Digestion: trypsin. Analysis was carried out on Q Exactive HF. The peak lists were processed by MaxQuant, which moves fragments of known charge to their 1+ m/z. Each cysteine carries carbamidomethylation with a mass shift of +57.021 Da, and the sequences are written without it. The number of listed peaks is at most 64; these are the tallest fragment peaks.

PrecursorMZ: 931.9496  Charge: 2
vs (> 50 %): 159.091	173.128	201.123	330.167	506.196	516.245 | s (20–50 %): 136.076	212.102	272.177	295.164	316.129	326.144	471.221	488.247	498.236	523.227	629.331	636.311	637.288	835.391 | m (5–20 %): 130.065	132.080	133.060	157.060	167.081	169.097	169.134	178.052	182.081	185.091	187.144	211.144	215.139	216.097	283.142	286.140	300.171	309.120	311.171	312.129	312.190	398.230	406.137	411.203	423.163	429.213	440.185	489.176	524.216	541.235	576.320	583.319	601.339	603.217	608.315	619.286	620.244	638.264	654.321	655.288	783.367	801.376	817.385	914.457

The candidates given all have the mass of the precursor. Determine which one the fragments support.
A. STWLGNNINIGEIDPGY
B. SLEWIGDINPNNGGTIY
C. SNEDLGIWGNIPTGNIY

B, SLEWIGDINPNNGGTIY.

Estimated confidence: confident, 99%
Marked peaks: 136.076 [immonium Y]; 159.091 [immonium W]; 173.128 [a2]; 182.081 [y1]; 187.144 [internal TI-CO]; 201.123 [b2]; 212.102 [internal NP]; 215.139 [internal TI]; 216.097 [internal GGT]; 272.177 [internal WI-CO]; 286.140 [internal IGD]; 295.164 [y2]; 300.171 [internal WI]; 316.129 [internal EW]; 326.144 [internal NPN]; 330.167 [b3]; 411.203 [internal LEW-H2O]; 429.213 [internal LEW]; 440.185 [internal NPNN]; 488.247 [a4]; 498.236 [b4-H2O]; 516.245 [b4]; 541.235 [internal PNNGGT]; 629.331 [b5]; 783.367 [b7-H2O]; 801.376 [b7]; 817.385 [y8-H2O]; 835.391 [y8]; 914.457 [b8]